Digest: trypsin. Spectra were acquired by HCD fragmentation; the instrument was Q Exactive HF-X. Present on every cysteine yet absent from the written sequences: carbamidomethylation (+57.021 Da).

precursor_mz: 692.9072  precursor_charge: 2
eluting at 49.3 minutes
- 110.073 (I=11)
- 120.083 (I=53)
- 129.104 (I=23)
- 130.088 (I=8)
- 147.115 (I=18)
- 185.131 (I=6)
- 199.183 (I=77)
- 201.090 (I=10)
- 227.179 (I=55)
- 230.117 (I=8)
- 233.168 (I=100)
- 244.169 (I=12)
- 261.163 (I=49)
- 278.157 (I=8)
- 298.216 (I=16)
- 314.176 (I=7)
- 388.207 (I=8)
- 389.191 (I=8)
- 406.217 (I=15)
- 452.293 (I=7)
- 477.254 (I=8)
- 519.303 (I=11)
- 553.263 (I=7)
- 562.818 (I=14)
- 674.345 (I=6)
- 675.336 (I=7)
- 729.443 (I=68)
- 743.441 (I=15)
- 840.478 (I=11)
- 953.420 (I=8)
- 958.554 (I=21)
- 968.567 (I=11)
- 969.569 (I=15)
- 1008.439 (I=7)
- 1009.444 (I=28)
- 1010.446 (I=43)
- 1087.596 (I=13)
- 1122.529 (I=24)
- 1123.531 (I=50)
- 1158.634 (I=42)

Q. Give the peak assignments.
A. y1 +K (147.12), y2 +M (278.16), y3 +Q (406.22), y4 +I (519.30), y6 +PL (729.44), y8 +TQ (958.55), y9 +E (1087.60), y10 +A (1158.63), b2 +IL (227.18), b3 +A (298.22), y1-H2O (129.10), y1-NH3 (130.09), y3-H2O (388.21), y3-NH3 (389.19), y7-NH3 (840.48), a2 (199.18), int LA (185.13), int AE (201.09), int TQ (230.12), int LAE (314.18), int QPLI (452.29)

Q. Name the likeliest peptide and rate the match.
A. ILAETQPLIQMK (prob. 99%)

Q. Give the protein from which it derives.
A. Mga helix-turn-helix domain-containing protein (CKN69_03350, A0A7Z8D1X2, Carnobacterium divergens), residues 284 to 295.

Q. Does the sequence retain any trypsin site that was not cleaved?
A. No, none.

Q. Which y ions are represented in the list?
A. y1, y2, y3, y4, y6, y8, y9 and y10.